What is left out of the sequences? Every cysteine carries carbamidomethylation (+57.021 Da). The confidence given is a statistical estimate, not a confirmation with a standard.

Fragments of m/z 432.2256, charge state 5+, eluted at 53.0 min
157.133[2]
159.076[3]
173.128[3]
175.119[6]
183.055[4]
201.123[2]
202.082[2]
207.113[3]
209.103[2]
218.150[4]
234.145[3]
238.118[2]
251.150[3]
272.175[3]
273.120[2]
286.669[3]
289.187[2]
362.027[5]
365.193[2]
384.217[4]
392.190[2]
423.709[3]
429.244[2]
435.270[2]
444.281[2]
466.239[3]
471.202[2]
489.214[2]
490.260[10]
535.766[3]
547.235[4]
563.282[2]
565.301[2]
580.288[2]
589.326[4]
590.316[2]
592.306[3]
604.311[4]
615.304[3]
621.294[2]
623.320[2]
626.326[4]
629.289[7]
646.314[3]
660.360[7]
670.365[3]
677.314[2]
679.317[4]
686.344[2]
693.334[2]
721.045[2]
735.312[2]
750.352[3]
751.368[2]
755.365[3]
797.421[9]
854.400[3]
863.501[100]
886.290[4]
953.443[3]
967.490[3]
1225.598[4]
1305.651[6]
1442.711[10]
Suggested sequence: LCQSILHNAHSVHAVSNAAK
ID confidence: 99%
Mods: only the fixed ones | Chemical formula: C91H149N31O28S | Monoisotopic mass: 2156.0909 Da | Precursor error: +0.3 ppm | Matched intensity: 20% | Cleavages seen: 10 of 19 | Residues the ladder does not order: L1-S4, N8-H10, S11-V12, S16-N17, A19-K20
Ions assigned:
157.133[2] ?
159.076[3] ?
173.128[3] ?
175.119[6] ?
183.055[4] ?
201.123[2] y2-NH3
202.082[2] ?
207.113[3] ?
209.103[2] ?
218.150[4] y2
234.145[3] ?
238.118[2] ?
251.150[3] ?
272.175[3] ?
273.120[2] ?
286.669[3] ?
289.187[2] y3
362.027[5] ?
365.193[2] ?
384.217[4] ?
392.190[2] b10³⁺
423.709[3] ?
429.244[2] ?
435.270[2] ?
444.281[2] ?
466.239[3] ?
471.202[2] b4-H2O
489.214[2] b4
490.260[10] y5
535.766[3] ?
547.235[4] ?
563.282[2] ?
565.301[2] ?
580.288[2] ?
589.326[4] y6
590.316[2] ?
592.306[3] ?
604.311[4] ?
615.304[3] ?
621.294[2] ?
623.320[2] ?
626.326[4] ?
629.289[7] ?
646.314[3] ?
660.360[7] y7
670.365[3] ?
677.314[2] ?
679.317[4] ?
686.344[2] ?
693.334[2] ?
721.045[2] ?
735.312[2] ?
750.352[3] ?
751.368[2] ?
755.365[3] ?
797.421[9] y8
854.400[3] ?
863.501[100] ?
886.290[4] ?
953.443[3] ?
967.490[3] ?
1225.598[4] ?
1305.651[6] y13
1442.711[10] y14

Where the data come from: Sample conditions: organism: Cuerna striata; material: spermatostyles (pooled from several males); extract: SDS-PAGE gel slice, in-gel tryptic digest; fraction: gel slice 4. Protease used: trypsin. Spectrometer: Orbitrap Fusion Lumos.